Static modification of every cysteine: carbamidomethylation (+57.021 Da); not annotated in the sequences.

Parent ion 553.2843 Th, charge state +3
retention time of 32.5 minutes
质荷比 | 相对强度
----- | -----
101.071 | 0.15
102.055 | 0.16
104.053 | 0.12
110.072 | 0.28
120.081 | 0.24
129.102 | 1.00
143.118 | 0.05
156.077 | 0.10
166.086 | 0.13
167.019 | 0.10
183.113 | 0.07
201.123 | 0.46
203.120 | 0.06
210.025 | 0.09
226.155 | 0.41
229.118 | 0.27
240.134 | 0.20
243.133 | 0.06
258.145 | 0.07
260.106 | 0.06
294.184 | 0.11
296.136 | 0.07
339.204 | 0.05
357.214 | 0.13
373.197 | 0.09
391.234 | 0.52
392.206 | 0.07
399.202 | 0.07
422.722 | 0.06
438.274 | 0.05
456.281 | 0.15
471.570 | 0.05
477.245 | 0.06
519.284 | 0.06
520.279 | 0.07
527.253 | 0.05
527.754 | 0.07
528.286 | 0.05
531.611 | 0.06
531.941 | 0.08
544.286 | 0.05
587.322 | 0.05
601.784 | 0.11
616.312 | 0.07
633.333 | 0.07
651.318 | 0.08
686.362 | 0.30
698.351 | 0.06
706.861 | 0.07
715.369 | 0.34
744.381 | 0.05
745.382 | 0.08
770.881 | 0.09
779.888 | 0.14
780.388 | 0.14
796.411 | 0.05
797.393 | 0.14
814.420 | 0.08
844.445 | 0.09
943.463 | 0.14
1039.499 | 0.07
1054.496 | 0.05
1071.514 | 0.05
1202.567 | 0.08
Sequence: VEKVMQEQGTHPKF
Probability: 99%
Also possible: none close
Modified residues: none
Elemental formula: C73H116N20O22S
Theoretical neutral mass: 1656.8294 Da
Precursor mass error: +1.0 ppm
Explained intensity: 64%
Bonds covered: 11 of 13
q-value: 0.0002
Source protein: Myosin-9 (MYH9, P35579)
Taxon: Homo sapiens
Neutral mass: 1656.831 Da
Residues the ladder does not order: G9-H11
Peak identities: {"y3": 391.234, "a2": 201.123, "internal PK": 226.155, "y6": 686.362, "H immonium": 110.072, "b2": 229.118, "F immonium": 120.081, "internal EK-H2O": 240.134, "E immonium": 102.055, "b4": 456.281, "Q immonium": 101.071, "y13++ iso1": 780.388, "y7-NH3": 797.393, "y8": 943.463, "y13++": 779.888, "b3": 357.214, "y1": 166.086, "M immonium": 104.053, "y2": 294.184, "y10++": 601.784, "y13-H2O++": 770.881, "y11++": 651.318, "y7": 814.420, "y10": 1202.567, "internal GTH": 296.136, "y9-NH3++": 527.754, "internal EK": 258.145, "y7-NH3++": 399.202, "internal MQ": 260.106, "y12+++": 477.245, "b6-NH3": 698.351, "b4-H2O": 438.274, "y9": 1071.514, "y9-NH3": 1054.496, "b5": 587.322, "y7-H2O": 796.411, "y9-H2O++": 527.253, "b3-H2O": 339.204}

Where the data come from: The sample was prepared from Homo sapiens. Sample conditions: material: prefrontal cortex, sarkosyl-insoluble filament extract; clinical group: FTLD-TDP type C; extract: sarkosyl-insoluble, chymotrypsin digest; fraction: 2. Proteins were proteolysed with chymotrypsin. The spectra come from Q Exactive Plus, and fragmentation was by HCD.